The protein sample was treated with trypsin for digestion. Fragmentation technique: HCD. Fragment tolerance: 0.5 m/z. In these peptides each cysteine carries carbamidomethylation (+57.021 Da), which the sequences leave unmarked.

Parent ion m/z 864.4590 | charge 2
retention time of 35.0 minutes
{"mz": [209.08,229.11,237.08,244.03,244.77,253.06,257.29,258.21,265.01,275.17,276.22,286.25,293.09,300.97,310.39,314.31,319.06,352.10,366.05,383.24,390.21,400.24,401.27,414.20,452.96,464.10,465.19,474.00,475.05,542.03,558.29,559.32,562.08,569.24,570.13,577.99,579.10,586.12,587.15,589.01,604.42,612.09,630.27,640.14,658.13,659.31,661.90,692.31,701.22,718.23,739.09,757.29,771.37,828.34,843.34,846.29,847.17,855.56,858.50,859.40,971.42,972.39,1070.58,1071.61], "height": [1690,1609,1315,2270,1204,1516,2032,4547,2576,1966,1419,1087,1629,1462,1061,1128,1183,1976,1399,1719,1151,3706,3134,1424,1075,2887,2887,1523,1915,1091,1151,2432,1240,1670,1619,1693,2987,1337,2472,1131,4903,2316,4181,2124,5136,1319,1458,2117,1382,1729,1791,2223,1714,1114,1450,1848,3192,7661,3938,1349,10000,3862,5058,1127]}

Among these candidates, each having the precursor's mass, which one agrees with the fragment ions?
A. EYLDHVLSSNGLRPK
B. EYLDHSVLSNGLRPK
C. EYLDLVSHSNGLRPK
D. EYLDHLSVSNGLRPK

EYLDHVLSSNGLRPK, labeled A.

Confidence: 99%
Labelled peaks: y2 at 244.03, y3 at 400.24, y7 at 771.37, y8 at 858.50, y9 at 971.42, y10 at 1070.58, y11^2+ at 604.42, y12^2+ at 661.90, b2 at 293.09, b5 at 658.13, b6 at 757.29, y3-17 at 383.24, b2-18 at 275.17, b5-18 at 640.14, a2 at 265.01, a5 at 630.27, parent-18^2+ at 855.56, b5 isotope at 659.31, y8 isotope at 859.40, y9 isotope at 972.39, y10 isotope at 1071.61